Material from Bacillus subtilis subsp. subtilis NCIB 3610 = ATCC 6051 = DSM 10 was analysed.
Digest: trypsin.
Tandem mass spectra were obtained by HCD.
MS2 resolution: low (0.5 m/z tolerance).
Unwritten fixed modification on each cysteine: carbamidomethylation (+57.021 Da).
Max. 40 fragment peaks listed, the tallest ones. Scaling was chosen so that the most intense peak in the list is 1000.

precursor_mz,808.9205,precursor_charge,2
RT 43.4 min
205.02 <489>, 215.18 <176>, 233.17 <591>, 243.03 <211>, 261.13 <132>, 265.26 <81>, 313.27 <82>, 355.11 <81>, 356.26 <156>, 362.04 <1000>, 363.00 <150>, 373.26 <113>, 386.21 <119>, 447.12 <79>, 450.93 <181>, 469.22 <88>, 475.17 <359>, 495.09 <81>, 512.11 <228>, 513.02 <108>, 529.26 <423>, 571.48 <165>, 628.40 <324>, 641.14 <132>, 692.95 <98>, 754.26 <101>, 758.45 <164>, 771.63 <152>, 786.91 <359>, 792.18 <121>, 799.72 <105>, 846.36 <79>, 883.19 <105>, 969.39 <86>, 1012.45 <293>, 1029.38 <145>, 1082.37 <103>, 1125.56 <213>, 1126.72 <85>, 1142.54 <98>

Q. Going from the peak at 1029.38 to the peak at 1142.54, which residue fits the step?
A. Observed difference: 113.16. Matching residue: leucine or isoleucine (L/I). Residue mass: 113.08.

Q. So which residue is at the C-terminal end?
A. R = arginine.

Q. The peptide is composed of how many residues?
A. 13 amino acid residues.

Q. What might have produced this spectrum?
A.
#1 TMEIIEELEPTRR (0.99)

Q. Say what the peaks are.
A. 529.26: y(4), 771.63: y(6) +LE, 386.21: y(6) 2+, 450.93: y(7) 2+ +E, 1029.38: y(8) +E, 1142.54: y(9) +I, 628.40: y(10) 2+ +I, 692.95: y(11) 2+ +E, 758.45: y(12) 2+ +M, 233.17: b(2) +TM, 362.04: b(3) +E, 475.17: b(4) +I, 846.36: b(7) +IEE, 313.27: y(2)-H2O, 1012.45: y(8)-NH3, 1125.56: y(9)-NH3, 215.18: b(2)-H2O, 205.02: a(2), 447.12: a(4), 799.72: precursor-H2O 2+, 363.00: b(3) 13C, 1126.72: y(9)-NH3 13C